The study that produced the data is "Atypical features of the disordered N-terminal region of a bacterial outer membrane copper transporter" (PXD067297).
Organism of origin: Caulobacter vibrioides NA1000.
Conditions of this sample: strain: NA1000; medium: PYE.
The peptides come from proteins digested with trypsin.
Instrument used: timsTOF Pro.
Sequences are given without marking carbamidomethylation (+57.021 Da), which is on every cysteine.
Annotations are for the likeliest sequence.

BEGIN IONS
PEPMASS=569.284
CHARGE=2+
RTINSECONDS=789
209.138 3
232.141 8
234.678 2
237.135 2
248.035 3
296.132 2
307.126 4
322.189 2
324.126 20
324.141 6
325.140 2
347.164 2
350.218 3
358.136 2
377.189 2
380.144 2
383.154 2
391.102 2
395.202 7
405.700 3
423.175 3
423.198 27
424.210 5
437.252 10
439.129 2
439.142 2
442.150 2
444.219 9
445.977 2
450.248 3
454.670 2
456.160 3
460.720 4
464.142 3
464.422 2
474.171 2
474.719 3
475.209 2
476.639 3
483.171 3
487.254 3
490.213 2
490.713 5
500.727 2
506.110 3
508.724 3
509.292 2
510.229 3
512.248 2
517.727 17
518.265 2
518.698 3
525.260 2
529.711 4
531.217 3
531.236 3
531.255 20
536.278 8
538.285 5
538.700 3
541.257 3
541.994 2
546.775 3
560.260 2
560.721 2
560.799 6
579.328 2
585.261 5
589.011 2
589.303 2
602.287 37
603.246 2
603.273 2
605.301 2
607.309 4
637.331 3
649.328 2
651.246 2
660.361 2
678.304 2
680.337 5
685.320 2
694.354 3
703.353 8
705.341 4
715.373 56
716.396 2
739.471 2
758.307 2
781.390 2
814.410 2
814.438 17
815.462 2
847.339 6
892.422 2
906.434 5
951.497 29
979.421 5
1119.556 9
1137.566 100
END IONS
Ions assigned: 232.141: y2, 347.164: y3, 444.219: y4, 531.255: y5, 602.287: y6, 715.373: y7, 814.438: y8, 951.497: y9, 324.126: b3, 423.198: b4, 536.278: b5, 607.309: b6, 694.354: b7, 906.434: b9, 585.261: y6-NH3, 525.260: y10-NH3^2, 518.265: b5-H2O, 589.303: b6-H2O, 296.132: a3, 395.202: a4, 1137.566: prec, 209.138: internal-HV-CO, 237.135: internal-HV, 350.218: internal-HVI
Candidate sequences:
1. ADHVIASPDGR 0.99
Modifications: none | Monoisotopic mass: 1136.5574 Da | Intensity explained: 61% | Bonds covered: 8 of 10 | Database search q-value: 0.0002 | Protein: Alpha-glucosidase (CCNA_00838, A0A0H3C6M8) | Protein's organism: Caulobacter vibrioides | Neutral mass: 1136.553 Da | Cleavage: one end was not made by the enzyme